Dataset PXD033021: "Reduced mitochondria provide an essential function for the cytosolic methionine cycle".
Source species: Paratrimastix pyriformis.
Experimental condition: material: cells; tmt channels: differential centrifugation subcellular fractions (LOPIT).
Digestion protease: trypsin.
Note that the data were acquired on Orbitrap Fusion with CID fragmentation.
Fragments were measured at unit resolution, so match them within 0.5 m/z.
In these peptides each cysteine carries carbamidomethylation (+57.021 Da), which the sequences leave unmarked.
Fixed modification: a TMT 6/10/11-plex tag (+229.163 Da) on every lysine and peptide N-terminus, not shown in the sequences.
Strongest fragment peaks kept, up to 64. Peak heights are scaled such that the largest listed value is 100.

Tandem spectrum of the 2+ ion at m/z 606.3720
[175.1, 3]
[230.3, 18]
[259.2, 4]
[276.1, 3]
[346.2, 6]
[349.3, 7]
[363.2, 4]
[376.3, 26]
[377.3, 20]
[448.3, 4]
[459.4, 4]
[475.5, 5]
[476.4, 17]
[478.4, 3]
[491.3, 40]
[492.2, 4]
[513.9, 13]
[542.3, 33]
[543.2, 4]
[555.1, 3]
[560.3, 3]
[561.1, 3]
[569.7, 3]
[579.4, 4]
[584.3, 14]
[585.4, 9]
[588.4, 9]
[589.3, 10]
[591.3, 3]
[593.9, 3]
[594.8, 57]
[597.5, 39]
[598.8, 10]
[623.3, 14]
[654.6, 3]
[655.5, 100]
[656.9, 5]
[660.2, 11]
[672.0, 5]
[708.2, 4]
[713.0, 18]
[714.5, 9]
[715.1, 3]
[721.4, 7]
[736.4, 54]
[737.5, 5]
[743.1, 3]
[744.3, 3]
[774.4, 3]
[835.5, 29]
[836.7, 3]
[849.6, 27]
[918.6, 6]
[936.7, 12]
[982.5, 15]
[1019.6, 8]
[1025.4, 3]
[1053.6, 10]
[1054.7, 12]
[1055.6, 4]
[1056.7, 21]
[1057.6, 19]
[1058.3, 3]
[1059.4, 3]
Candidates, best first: {"FVFLLSTR": "99%"}
Calculated monoisotopic mass: 1210.7277 Da
Error: +1.5 ppm
Explained intensity: 31%
Backbone bonds with an ion: 6 of 7
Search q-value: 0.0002
Protein: ISWI chromatin-remodeling complex ATPase CHR17 (PAPYR_5612, A0ABQ8UHC0)
Residues: 538-545
Precursor neutral mass: 1210.729 Da
Interpreted peaks: 736.4 y6; 597.5 prec-H2O^2+; 835.5 y7; 849.6 b5; 476.4 b2 or y4; 623.3 b3; 936.7 b6; 589.3 y5; 1019.6 b7-H2O; 349.3 a1; 918.6 b6-H2O; 346.2 y3-NH3; 737.5 y6 13C; 448.3 a2; 363.2 y3; 259.2 y2-NH3; 175.1 y1; 276.1 y2